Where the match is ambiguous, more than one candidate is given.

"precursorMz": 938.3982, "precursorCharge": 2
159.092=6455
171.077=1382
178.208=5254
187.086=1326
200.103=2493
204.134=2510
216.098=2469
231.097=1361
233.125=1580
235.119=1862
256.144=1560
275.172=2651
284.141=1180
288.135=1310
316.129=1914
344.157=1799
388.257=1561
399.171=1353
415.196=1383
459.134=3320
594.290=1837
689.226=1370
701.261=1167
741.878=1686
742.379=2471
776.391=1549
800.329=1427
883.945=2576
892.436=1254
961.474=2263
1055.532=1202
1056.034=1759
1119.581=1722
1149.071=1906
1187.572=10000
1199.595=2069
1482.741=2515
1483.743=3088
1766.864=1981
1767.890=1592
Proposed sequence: C[Pyro-carbamidomethyl]EWETPEGC[Carbamidomethyl]EQVLAGK (about even)
Neutral mass: 1874.782 Da
Marked peaks: 204.134 [y2 +GK], 275.172 [y3 +A], 388.257 [y4 +L], 961.474 [y9], 1187.572 [y11 +PE], 594.290 [y11++], 459.134 [b3 +C[Pyro-carbamidomethyl]EW], 689.226 [b5 +ET], 701.261 [internal PEGC[Carbamidomethyl]EQ], 159.092 [immonium W]

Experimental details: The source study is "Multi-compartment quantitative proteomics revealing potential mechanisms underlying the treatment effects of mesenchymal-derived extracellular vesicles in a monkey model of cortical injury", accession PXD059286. Organism of origin: Macaca mulatta. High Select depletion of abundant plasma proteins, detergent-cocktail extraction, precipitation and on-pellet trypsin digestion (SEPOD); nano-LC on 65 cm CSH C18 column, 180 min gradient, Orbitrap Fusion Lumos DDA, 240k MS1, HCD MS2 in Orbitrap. Enzyme: trypsin. Recorded with HCD fragmentation (instrument: Orbitrap Fusion Lumos).